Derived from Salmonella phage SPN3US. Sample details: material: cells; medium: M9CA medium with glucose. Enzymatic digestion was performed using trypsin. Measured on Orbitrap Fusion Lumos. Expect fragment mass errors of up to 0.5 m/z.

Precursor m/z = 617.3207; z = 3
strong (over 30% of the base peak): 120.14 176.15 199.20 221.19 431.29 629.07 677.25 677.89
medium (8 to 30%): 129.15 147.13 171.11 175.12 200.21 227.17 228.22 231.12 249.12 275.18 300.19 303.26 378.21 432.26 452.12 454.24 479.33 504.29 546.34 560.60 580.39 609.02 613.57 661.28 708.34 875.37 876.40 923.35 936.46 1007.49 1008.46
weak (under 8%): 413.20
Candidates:
1. FTFTPPQGVTIDDQRK (prob. 0.99)
Modifications: none
Calculated mass: 1848.9370 Da
Error: +1.8 ppm
Cleavages seen: 11 of 15
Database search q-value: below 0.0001
Residues the ladder does not order: F1-T2, F3-T4, Q7-G8, T10-I11
Peaks accounted for: 120.14 = immonium F, 129.15 = y1-H2O+, 147.13 = y1+, 221.19 = a2+, 231.12 = b2-H2O+, 249.12 = b2+, 303.26 = y2+, 378.21 = b3-H2O+, 413.20 = y3-H2O+, 431.29 = y3+, 432.26 = y3+ M+1, 452.12 = y12+++, 546.34 = y4+, 580.39 = y10++, 629.07 = y11++, 661.28 = y5+, 677.25 = y12++, 875.37 = y7+, 876.40 = b8+